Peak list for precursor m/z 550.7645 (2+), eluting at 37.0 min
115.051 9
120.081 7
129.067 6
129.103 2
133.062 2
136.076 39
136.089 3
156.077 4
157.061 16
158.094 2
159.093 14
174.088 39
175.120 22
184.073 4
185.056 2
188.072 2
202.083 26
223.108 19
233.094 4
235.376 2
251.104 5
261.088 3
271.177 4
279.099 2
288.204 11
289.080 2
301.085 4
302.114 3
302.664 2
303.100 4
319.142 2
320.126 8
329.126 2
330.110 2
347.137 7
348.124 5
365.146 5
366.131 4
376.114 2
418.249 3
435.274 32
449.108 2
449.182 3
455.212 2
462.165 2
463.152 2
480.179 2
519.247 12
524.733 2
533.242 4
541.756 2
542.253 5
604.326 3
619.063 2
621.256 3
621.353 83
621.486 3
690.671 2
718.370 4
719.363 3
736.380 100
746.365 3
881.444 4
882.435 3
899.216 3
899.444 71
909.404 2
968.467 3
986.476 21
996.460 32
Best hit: NSYDWFLR 0.99
Modified residues: none
Mass error: +5.2 ppm
Neutral mass: 1099.514 Da
Assigned peaks: y1 at 175.120, y2 at 288.204, y3 at 435.274, y4 at 621.353, y5 at 736.380, y6 at 899.444, y7 at 986.476, b2 at 202.083, b3 at 365.146, b4 at 480.179, y1-NH3 at 158.094, y2-NH3 at 271.177, y3-NH3 at 418.249, y4-NH3 at 604.326, y4-NH3++ at 302.664, y5-H2O at 718.370, y7-H2O at 968.467, b2-H2O at 184.073, b2-NH3 at 185.056, b3-H2O at 347.137, b3-NH3 at 348.124, b4-H2O at 462.165, b4-NH3 at 463.152, a2 at 174.088, precursor-H2O++ at 541.756, precursor-NH3++ at 542.253, internal-SY-CO at 223.108, internal-SY-H2O at 233.094, internal-SY at 251.104, internal-YD at 279.099, internal-DW at 302.114, internal-SYD at 366.131, internal-DWF at 449.182, imm. F at 120.081, imm. Y at 136.076, imm. W at 159.093

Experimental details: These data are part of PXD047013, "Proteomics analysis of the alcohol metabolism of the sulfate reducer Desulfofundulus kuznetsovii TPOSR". Sample origin: Desulfofundulus sp. TPOSR. Sample details: strain: TPOSR (DSM 110707); genome: GCF_011393055.1; material: cells; treatment: lactate (20 mM) as electron donor; time: mid-exponential phase. Digest: trypsin. For these measurements the instrument was Orbitrap Exploris 480 and fragmentation was done by HCD.